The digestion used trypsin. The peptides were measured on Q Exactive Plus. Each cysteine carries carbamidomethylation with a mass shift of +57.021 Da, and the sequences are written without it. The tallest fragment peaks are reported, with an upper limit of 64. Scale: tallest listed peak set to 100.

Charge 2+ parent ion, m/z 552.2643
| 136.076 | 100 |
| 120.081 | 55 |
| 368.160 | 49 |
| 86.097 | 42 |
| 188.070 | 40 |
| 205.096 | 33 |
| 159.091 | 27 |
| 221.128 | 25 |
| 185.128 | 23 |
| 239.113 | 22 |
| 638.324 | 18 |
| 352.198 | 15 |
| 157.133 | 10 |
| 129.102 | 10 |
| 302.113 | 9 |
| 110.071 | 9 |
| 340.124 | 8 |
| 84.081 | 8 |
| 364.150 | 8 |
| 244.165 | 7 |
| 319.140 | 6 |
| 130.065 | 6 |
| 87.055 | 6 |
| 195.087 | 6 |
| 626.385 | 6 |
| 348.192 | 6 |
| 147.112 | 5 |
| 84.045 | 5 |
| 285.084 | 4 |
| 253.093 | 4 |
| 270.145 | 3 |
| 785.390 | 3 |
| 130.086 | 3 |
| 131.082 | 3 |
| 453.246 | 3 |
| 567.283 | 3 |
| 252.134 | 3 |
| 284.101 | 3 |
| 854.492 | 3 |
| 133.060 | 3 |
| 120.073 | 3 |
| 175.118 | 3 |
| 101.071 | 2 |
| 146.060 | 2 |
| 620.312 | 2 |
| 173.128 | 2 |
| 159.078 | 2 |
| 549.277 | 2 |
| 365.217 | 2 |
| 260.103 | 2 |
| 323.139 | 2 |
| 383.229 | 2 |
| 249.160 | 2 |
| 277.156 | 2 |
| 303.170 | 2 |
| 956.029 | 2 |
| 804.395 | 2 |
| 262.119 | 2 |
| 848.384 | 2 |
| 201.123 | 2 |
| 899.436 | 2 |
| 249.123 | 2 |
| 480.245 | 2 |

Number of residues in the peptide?
The peptide has 9 residues.

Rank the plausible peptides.
THITNAFNW, 99%

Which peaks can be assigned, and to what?
| m/z | ion |
|---|---|
| 205.096 | y_1 |
| 319.140 | y_2 |
| 239.113 | b_2 |
| 352.198 | b_3 |
| 453.246 | b_4 |
| 567.283 | b_5 |
| 638.324 | b_6 |
| 785.390 | b_7 |
| 899.436 | b_8 |
| 302.113 | y_2-NH3 |
| 848.384 | y_7-NH3 |
| 549.277 | b_5-H2O |
| 620.312 | b_6-H2O |
| 86.097 | L/I immonium |
| 87.055 | N immonium |
| 110.071 | H immonium |
| 120.081 | F immonium |
| 159.091 | W immonium |

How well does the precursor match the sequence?
m/z (calc) = 552.2671; error = -5.0 ppm.

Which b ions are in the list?
b2, b3, b4, b5, b6, b7 and b8.

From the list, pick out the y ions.
y1 and y2.

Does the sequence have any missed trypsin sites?
No, none.